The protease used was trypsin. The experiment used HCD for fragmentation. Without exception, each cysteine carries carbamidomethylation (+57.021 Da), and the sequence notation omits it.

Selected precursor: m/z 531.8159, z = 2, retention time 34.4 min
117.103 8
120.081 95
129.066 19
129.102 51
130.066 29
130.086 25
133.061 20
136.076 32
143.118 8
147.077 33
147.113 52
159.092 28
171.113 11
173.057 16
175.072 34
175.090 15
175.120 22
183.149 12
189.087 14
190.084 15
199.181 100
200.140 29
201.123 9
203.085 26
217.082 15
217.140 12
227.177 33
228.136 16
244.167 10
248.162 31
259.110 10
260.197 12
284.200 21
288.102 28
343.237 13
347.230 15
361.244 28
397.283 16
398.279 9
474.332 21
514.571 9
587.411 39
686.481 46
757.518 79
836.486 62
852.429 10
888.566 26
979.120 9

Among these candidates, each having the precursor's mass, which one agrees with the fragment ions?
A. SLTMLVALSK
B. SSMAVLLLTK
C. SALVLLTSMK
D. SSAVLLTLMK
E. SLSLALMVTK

SSMAVLLLTK, choice B.

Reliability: 99%
Matched peaks:
  129.102 y(1)-H2O
  130.086 y(1)-NH3
  147.077 a(2)
  147.113 y(1)
  175.072 b(2)
  248.162 y(2)
  284.200 int. AVL
  288.102 b(3)-H2O
  343.237 y(3)-H2O
  361.244 y(3)
  397.283 int. AVLL
  474.332 y(4)
  587.411 y(5)
  686.481 y(6)
  757.518 y(7)
  888.566 y(8)